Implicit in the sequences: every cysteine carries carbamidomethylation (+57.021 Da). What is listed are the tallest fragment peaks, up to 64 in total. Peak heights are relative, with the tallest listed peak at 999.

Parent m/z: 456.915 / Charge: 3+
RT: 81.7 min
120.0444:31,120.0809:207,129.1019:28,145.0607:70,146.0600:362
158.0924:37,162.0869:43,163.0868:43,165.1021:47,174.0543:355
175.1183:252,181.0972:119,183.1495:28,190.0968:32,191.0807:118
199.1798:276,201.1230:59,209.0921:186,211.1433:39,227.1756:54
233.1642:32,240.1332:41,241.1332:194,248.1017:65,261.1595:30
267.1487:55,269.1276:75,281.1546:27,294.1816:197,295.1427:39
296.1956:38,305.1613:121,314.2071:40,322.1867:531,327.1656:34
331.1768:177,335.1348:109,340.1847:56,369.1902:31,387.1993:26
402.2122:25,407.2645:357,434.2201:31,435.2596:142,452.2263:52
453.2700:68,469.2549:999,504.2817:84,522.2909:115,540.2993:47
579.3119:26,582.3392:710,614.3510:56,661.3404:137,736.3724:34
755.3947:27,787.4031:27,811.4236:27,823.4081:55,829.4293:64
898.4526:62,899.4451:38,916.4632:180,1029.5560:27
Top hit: EPLISGW(kyn)LFFR
Conf.: 0.90
Also possible: none
Calculated monoisotopic mass: 1367.7238 Da; Share of listed intensity explained: 64%; Backbone bonds with an ion: 7 of 10; Neutral mass: 1367.723 Da; Residues the ladder does not order: E1-L3, G6-W7
Ion assignments:
y3	469.2549
y4	582.3392
y2	322.1867
internal-LI-CO	199.1798
y1	175.1183
imm. F	120.0809
b2-H2O	209.0921
y7	916.4632
b4-H2O	435.2596
y2-NH3	305.1613
b5-H2O	522.2909
internal-SGW(kyn)	335.1348
internal-SG	145.0607
b4	453.2700
internal-GW(kyn)	248.1017
y6	829.4293
y7-H2O	898.4526
internal-IS	201.1230
b3	340.1847
internal-FF-CO	267.1487
internal-LI	227.1756
y3-NH3	452.2263
b5	540.2993
internal-LIS	314.2071
internal-PL	211.1433
internal-FF	295.1427
internal-LIS-H2O	296.1956
y7-NH3	899.4451
y1-NH3	158.0924
internal-LF-CO	233.1642
internal-LF	261.1595
internal-PL-CO	183.1495
y8	1029.5560
y5-NH3	755.3947
b7	787.4031
b6-H2O	579.3119

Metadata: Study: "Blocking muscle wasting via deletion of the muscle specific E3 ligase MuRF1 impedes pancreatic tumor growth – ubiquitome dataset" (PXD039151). Material from Mus musculus was analysed. Sample details: material: tibialis anterior muscle (pooled); extract: diGly (K-ε-GG) ubiquitin remnant peptide enrichment. The protease used was trypsin. Spectra were recorded on Orbitrap Fusion Lumos using HCD fragmentation.